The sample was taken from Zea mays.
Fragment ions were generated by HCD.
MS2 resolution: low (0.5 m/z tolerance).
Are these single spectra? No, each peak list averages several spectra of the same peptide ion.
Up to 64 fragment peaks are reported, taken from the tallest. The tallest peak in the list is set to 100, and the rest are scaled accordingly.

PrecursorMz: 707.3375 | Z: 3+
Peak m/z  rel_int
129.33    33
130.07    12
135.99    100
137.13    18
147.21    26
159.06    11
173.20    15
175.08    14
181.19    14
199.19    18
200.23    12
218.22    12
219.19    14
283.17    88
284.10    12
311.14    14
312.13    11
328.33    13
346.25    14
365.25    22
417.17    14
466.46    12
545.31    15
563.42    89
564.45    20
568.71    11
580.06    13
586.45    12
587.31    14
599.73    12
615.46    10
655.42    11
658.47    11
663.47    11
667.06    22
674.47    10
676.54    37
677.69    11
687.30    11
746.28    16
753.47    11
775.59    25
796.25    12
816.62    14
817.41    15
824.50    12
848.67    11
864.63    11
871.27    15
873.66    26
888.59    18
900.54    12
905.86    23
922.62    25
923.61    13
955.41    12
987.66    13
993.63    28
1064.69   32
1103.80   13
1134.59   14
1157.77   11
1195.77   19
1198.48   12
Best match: FYNSEM[Oxidation]HMAAFVLPTFAK 80%; else FYNSEMHM[Oxidation]AAFVLPTFAK 15%
Too few site-determining ions to place the modification firmly.
Peak identities for the leading candidate: 147.21 [y1], 218.22 [y2], 365.25 [y3], 466.46 [y4], 563.42 [y5], 676.54 [y6], 775.59 [y7], 922.62 [y8], 993.63 [y9], 1064.69 [y10], 1195.77 [y11], 667.06 [y12 2+], 848.67 [y15 2+], 905.86 [y16 2+], 311.14 [b2], 1198.48 [b10], 599.73 [b10 2+], 987.66 [b17 2+], 129.33 [y1-H2O], 283.17 [a2], 135.99 [imm. Y], 677.69 [y6 M+1], 923.61 [y8 M+1]